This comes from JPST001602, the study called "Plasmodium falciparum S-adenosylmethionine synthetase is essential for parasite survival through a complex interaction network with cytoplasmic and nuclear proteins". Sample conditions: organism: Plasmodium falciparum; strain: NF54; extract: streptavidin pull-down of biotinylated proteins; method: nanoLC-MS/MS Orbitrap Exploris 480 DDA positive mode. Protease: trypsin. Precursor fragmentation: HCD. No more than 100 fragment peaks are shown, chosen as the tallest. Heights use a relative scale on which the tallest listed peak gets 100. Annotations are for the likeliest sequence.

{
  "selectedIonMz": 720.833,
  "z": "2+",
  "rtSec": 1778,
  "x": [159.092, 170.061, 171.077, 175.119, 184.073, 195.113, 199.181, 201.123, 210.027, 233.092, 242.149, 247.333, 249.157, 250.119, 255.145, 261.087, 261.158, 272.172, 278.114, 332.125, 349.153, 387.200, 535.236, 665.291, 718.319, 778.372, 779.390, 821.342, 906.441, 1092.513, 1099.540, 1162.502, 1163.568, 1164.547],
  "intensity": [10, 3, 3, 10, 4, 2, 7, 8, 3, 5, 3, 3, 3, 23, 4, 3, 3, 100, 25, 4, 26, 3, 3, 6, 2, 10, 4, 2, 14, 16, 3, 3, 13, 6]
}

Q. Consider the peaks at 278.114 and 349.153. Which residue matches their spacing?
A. The gap comes to 71.039. The residue that fits is alanine (A), residue mass 71.037.

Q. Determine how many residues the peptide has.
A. 11 amino acid residues.

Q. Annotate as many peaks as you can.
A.
* 159.092 = imm. W
* 175.119 = y1
* 242.149 = internal QL
* 250.119 = a2
* 255.145 = y2-17
* 261.087 = b2-17
* 272.172 = y2
* 278.114 = b2
* 332.125 = b3-17
* 349.153 = b3
* 387.200 = y3
* 535.236 = b4
* 665.291 = y5
* 778.372 = y6
* 906.441 = y7
* 1092.513 = y8

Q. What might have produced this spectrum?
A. NYAWQLYDDPR
Certainty: 99%
Could also be: -

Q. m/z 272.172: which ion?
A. m/z 272.172 = y2; the last 2 residues (PR), charge 1+.

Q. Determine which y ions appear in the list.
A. y1, y2, y3, y5, y6, y7 and y8.

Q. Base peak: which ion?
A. You are looking at y2 at m/z 272.172, which corresponds to the last 2 residues (PR), charge 1+.